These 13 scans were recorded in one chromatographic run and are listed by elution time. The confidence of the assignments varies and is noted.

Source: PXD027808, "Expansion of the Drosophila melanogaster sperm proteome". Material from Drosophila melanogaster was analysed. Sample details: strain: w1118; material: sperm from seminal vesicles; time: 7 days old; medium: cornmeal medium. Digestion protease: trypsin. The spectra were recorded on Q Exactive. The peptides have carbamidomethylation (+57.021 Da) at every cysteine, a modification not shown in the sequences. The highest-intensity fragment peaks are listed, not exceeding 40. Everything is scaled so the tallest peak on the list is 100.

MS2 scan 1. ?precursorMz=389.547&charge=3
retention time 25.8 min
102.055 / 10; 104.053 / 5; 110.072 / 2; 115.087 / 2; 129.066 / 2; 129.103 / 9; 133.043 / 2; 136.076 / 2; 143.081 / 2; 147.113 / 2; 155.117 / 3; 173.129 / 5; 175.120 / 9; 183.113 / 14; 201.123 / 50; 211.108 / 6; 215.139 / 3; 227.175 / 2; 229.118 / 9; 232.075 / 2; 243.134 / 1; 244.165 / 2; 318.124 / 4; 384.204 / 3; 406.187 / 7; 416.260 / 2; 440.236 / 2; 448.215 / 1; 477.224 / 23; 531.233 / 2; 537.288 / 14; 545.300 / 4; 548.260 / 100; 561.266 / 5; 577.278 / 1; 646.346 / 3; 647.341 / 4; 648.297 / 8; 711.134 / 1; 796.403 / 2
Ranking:
- KLESTAPHQR, good
Peak identities: y1 175.120 | y3 440.236 | y4 537.288 | y7 796.403 | immonium E 102.055 | immonium H 110.072

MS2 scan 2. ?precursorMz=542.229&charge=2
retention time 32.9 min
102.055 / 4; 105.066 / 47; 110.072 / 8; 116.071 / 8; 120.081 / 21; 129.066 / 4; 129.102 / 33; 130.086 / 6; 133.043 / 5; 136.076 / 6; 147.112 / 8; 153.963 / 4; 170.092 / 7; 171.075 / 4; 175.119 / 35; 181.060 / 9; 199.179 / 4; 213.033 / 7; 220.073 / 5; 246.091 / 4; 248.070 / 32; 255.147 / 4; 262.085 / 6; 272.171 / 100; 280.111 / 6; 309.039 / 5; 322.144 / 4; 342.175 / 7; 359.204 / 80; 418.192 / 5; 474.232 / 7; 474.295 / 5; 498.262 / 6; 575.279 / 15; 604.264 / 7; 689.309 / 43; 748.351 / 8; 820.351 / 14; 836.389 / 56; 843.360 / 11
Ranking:
- SCFNTDPSR, firm
Peak identities: y1 175.119 | y3 359.204 | y4 474.232 | y5 575.279 | y7 836.389 | b2 248.070 | y3-NH3 342.175 | a2 220.073 | immonium F 120.081 | immonium C(cam) 133.043

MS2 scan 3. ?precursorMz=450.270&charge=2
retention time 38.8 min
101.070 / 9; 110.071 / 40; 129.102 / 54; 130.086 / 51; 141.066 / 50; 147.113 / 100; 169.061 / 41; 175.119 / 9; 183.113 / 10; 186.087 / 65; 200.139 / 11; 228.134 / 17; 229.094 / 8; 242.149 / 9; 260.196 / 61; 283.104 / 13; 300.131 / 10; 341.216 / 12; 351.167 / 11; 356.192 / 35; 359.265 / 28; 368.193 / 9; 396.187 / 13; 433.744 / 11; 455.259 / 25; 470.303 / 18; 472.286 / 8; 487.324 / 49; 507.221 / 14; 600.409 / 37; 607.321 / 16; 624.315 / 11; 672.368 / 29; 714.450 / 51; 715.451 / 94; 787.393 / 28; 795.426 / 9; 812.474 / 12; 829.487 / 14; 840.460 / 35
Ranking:
- ANNLQVIK, firm
Peak identities: y1 147.113 | y2 260.196 | y3 359.265 | y4 487.324 | y5 600.409 | y6 714.450 | b2 186.087 | b3 300.131 | y1-H2O 129.102 | y1-NH3 130.086 | b2-NH3 169.061 | b3-NH3 283.104 | b4-NH3 396.187 | internal NL-CO 200.139 | internal NL 228.134 | internal NN 229.094 | internal LQ 242.149 | internal LQV 341.216 | internal NLQ 356.192 | internal NLQV 455.259 | immonium Q 101.070

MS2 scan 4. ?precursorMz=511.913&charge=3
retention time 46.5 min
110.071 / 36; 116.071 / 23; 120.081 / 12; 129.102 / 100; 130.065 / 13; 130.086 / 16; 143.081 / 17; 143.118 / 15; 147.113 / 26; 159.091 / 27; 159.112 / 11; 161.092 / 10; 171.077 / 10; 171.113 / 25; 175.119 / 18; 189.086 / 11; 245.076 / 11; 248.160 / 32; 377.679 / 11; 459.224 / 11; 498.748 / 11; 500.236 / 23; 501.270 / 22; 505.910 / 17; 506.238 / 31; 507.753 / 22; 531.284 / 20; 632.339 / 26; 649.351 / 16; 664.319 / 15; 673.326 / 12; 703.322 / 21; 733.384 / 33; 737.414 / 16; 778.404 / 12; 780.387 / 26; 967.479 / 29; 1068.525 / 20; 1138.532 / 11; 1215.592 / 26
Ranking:
- KDEFPHSTSAWTK, firm
Peak identities: y1 147.113 | y2 248.160 | y7 780.387 | y8^2 459.224 | y9^2 507.753 | y12^2 703.322 | b6^2 377.679 | y1-H2O 129.102 | y1-NH3 130.086 | y2-NH3^2 116.071 | y9-H2O^2 498.748 | p-H2O^3 505.910 | p-NH3^3 506.238 | immonium H 110.071 | immonium F 120.081 | immonium W 159.091

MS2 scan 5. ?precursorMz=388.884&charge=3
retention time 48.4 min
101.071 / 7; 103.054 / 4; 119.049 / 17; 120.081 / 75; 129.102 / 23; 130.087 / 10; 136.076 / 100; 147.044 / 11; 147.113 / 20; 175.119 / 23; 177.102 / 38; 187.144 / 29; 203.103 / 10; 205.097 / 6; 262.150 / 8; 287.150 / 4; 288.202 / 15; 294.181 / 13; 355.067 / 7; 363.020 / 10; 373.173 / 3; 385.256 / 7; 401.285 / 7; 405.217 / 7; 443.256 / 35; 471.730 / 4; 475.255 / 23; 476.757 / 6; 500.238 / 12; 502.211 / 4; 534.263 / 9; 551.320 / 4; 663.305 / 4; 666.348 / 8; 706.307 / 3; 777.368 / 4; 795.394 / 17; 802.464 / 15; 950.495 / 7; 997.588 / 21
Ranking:
- FRTEETILR, firm
Peak identities: y1 175.119 | y2 288.202 | y3 401.285 | b3 405.217 | b4 534.263 | b5 663.305 | b2-NH3 287.150 | immonium F 120.081

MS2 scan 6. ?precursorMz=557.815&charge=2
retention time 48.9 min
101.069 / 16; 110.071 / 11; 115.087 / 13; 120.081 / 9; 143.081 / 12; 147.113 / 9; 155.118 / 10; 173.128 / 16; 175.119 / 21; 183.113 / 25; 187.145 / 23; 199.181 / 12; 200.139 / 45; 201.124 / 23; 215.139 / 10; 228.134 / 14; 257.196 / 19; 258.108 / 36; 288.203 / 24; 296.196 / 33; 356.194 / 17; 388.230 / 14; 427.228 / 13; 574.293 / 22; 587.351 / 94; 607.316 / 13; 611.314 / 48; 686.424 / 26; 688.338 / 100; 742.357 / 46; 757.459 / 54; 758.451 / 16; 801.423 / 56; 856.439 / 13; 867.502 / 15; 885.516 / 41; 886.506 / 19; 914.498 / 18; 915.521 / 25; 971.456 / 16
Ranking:
- VTLINGEGVGR, firm
Peak identities: y1 175.119 | y4 388.230 | y6 574.293 | y7 688.338 | y8 801.423 | y9 914.498 | b2 201.124 | b2-H2O 183.113 | b3-H2O 296.196 | a2 173.128
Probable second peptide in the scan: NLQAVPTTIR (2+), giving b2 228.134 | y2 288.203 | b3 356.194 | b4 427.228 | y5 587.351 | y6 686.424 | y7 757.459 | y8 885.516

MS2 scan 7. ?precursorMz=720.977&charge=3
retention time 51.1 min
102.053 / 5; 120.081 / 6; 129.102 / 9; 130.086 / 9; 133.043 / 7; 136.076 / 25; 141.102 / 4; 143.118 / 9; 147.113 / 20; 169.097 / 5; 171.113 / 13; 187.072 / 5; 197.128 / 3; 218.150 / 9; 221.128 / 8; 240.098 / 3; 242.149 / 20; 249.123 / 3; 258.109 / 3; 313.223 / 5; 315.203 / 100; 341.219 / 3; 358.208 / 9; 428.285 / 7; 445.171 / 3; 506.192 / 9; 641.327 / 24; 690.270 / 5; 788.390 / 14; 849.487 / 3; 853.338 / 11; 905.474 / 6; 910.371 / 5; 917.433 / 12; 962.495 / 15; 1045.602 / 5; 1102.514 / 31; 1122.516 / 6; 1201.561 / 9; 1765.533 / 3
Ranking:
- M(+15.99)KDDPSYGECGSENFIPAK, firm
Peak identities: y1 147.113 | y2 218.150 | y3 315.203 | y4 428.285 | y8 905.474 | y9 962.495 | y10 1122.516 | b4 506.192 | b6 690.270 | b7 853.338 | y1-H2O 129.102 | y1-NH3 130.086 | internal PA-CO 141.102 | internal PA 169.097 | internal GE 187.072 | immonium F 120.081 | immonium C(cam) 133.043 | immonium Y 136.076
Probable second peptide in the scan: AVAVGQEFPGEGPGK (2+), giving b2 171.113 | b3 242.149 | b4 341.219 | y4 358.208 | y7 641.327 | y8 788.390 | y9 917.433 | y11 1102.514

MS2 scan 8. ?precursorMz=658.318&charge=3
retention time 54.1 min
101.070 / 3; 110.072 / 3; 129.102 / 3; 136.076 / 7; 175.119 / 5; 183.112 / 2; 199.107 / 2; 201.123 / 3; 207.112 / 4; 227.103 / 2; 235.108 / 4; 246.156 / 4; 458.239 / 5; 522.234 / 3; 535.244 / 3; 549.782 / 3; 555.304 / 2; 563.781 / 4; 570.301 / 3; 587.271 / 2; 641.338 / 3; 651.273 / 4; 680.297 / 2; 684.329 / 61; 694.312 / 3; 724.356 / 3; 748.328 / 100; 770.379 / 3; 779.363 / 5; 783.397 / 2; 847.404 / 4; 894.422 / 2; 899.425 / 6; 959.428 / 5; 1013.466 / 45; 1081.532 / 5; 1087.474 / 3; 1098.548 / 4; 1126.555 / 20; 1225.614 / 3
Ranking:
- AYVVHAEENLVPEM(+15.99)EAR, firm
Peak identities: y1 175.119 | y2 246.156 | y4 522.234 | y5 651.273 | y6 748.328 | y7 847.404 | b2 235.108 | b5 570.301 | b6 641.338 | b7 770.379 | b8 899.425 | b9 1013.466 | b10 1126.555 | b10^2 563.781 | b11 1225.614 | y6-CH4SO 684.329 | y7-CH4SO 783.397 | a2 207.112 | internal PE-CO 199.107 | internal PE 227.103 | immonium H 110.072 | immonium Y 136.076

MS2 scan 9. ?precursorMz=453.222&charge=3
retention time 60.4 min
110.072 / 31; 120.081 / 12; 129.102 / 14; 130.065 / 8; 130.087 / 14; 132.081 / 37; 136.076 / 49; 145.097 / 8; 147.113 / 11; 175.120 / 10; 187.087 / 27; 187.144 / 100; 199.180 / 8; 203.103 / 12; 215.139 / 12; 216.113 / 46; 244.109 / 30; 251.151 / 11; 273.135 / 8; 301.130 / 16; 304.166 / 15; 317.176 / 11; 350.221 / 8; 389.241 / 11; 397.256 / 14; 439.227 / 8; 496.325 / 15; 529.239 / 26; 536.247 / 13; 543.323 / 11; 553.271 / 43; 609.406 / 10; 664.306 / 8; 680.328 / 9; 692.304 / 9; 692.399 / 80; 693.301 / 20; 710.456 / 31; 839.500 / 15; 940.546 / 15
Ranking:
- HYLDYINTYR, firm
Peak identities: y1 175.120 | y3 439.227 | y4 553.271 | b2 301.130 | b4 529.239 | b5 692.304 | y4-NH3 536.247 | a2 273.135 | a5 664.306 | immonium H 110.072 | immonium Y 136.076
Probable second peptide in the scan: GWATTETIVHLK (3+), giving y1 147.113 | b2 244.109 | y3 397.256 | y4 496.325 | y5 609.406 | y6 710.456 | y7 839.500 | y8 940.546

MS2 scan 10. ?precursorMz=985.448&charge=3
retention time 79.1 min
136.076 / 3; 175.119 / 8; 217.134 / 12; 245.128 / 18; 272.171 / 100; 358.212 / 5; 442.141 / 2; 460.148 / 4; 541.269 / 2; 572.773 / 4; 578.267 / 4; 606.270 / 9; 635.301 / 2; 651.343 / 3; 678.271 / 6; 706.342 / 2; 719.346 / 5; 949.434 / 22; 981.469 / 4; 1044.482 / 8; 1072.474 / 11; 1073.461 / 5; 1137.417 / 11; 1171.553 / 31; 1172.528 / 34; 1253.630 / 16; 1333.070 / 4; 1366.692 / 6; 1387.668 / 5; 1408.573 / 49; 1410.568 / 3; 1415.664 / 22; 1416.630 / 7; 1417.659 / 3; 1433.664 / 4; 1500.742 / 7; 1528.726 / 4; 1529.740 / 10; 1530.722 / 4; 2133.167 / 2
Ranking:
- QPGGPWLGHCVPFIPDSCPSGTYGDPR, tentative
Peak identities: y1 175.119 | y2 272.171 | y9 949.434 | y13 1408.573 | b13 1433.664 | b6-NH3 606.270 | b7-NH3 719.346 | b10-H2O 1072.474 | b10-NH3 1073.461 | b11-H2O 1171.553 | b11-NH3 1172.528 | b13-H2O 1415.664 | b14-NH3 1529.740 | b25-H2O^2 1333.070 | internal PF-CO 217.134 | internal PF 245.128 | internal PFI 358.212 | internal PDSC 460.148 | immonium Y 136.076

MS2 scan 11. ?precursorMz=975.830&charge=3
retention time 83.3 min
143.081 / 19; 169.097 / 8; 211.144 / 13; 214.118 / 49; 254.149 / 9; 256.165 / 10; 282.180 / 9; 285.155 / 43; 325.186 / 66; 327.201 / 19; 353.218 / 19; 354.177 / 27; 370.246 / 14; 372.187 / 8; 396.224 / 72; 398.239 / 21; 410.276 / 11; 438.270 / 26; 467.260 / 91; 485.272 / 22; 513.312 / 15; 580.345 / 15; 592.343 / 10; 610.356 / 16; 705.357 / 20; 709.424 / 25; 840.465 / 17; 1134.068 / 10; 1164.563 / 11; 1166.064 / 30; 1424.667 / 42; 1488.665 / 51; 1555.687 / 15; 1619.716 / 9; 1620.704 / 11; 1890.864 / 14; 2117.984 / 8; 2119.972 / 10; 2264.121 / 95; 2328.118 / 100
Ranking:
- AAAALSLPLNITAVMPLCEHM(+15.99)PSGM(+15.99)AVK, good
Peak identities: y7 705.357 | y13 1488.665 | y14 1619.716 | y17 1890.864 | y19 2117.984 | y21 2328.118 | y21^2 1164.563 | b2 143.081 | b3 214.118 | b4 285.155 | b5 398.239 | b6 485.272 | y13-CH4SO 1424.667 | y21-CH4SO 2264.121 | b6-H2O 467.260 | b7-H2O 580.345 | a5 370.246 | internal LP 211.144 | internal AAL 256.165 | internal PLN 325.186 | internal AAAL 327.201 | internal LPLN 438.270 | internal PLNITA 610.356

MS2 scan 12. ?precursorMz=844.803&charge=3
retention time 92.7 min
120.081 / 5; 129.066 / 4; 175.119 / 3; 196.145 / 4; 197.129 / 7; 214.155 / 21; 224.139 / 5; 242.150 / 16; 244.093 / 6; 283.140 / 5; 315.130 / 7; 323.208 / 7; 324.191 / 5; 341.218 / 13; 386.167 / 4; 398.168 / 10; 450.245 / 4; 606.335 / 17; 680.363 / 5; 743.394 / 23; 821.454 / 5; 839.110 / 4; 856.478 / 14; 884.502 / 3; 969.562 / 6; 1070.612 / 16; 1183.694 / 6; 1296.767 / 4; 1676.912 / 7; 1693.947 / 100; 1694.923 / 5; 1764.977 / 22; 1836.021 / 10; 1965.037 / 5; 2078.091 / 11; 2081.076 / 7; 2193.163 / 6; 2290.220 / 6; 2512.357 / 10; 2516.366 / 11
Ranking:
- QIVINEAAPGQDLLTLLHGVQFR, firm
Peak identities: y1 175.119 | y3 450.245 | y5 606.335 | y6 743.394 | y7 856.478 | y8 969.562 | y9 1070.612 | y10 1183.694 | y11 1296.767 | y15 1693.947 | y16 1764.977 | y17 1836.021 | y18 1965.037 | b2 242.150 | b3 341.218 | b16 1676.912 | b2-H2O 224.139 | b3-H2O 323.208 | b3-NH3 324.191 | b6-NH3 680.363 | b8-H2O 821.454 | a2 214.155 | internal NE 244.093 | internal PGQ 283.140 | internal NEA 315.130 | internal NEAA 386.167 | internal PGQD 398.168 | immonium F 120.081

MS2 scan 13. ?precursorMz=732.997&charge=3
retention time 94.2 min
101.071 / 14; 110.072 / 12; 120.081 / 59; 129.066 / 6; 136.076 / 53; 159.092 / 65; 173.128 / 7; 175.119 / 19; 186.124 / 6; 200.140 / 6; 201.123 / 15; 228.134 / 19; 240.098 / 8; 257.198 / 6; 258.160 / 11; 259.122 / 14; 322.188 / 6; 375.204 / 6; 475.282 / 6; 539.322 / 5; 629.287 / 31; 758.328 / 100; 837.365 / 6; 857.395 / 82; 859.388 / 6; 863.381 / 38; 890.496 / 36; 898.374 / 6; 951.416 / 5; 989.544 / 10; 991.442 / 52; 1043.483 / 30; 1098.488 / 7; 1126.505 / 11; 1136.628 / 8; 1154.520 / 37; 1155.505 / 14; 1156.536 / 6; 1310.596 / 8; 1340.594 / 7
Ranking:
- SLDREFDQYWVECFFR, firm
Peak identities: y1 175.119 | y2 322.188 | y4 629.287 | y5 758.328 | y6 857.395 | y7 1043.483 | b2 201.123 | b7 863.381 | b8 991.442 | b9 1154.520 | b10 1340.594 | a2 173.128 | immonium Q 101.071 | immonium F 120.081 | immonium Y 136.076 | immonium W 159.092